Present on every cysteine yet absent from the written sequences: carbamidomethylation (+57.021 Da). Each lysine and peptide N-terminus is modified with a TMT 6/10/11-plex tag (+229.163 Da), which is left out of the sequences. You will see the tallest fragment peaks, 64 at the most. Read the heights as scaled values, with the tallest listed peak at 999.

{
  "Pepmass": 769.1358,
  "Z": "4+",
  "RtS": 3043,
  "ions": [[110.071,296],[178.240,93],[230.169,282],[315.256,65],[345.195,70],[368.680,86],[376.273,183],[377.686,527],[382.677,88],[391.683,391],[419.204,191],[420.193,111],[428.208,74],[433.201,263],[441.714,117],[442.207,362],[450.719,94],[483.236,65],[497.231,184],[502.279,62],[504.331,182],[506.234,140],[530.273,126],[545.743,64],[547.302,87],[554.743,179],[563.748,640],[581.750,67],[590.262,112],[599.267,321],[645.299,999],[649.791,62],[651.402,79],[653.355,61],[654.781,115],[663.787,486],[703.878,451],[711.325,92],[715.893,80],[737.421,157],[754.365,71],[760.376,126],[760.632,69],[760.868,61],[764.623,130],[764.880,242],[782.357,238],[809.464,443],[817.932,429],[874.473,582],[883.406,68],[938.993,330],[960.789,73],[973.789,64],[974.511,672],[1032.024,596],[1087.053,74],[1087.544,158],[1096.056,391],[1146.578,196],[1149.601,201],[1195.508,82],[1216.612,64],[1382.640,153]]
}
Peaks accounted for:
376.273: y1 +K
504.331: y2 +Q
651.402: y3 +F
809.464: y5 +GT
1149.601: y9
653.355: y10^2 +R
703.878: y11^2 +T
817.932: y13^2 +VE
874.473: y14^2 +L
938.993: y15^2 +E
974.511: y16^2 +A
1032.024: y17^2 +D
1096.056: y18^2 +Q
1146.578: y19^2 +T
345.195: b1 +D
530.273: b3 +GQ
645.299: b4 +D
782.357: b5 +H
391.683: b5^2
883.406: b6 +T
442.207: b6^2
506.234: b7^2 +Q
563.748: b8^2 +D
599.267: b9^2 +A
663.787: b10^2 +E
1087.053: y18-H2O^2
1087.544: y18-NH3^2
382.677: b5-H2O^2
433.201: b6-H2O^2
497.231: b7-H2O^2
554.743: b8-H2O^2
590.262: b9-H2O^2
654.781: b10-H2O^2
711.325: b11-H2O^2
502.279: a3
754.365: a5
764.623: precursor-H2O^4
764.880: precursor-NH3^4
110.071: imm H
230.169: whole tag
Leading candidate: DGQDHTQDAELVETRPAGDGTFQK (high, 99%)
Modifications: only the fixed ones | Chemical formula: C124[13C]8H207N35[15N]2O47 | Precursor error: -0.4 ppm | Intensity explained: 81% | Backbone bonds with an ion: 17 of 23 | Precursor neutral mass: 3072.514 Da

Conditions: Taxonomy: Felis catus. Sample conditions: material: kidney cortex. Enzyme used for proteolysis: trypsin. Data were collected on Orbitrap Fusion Lumos.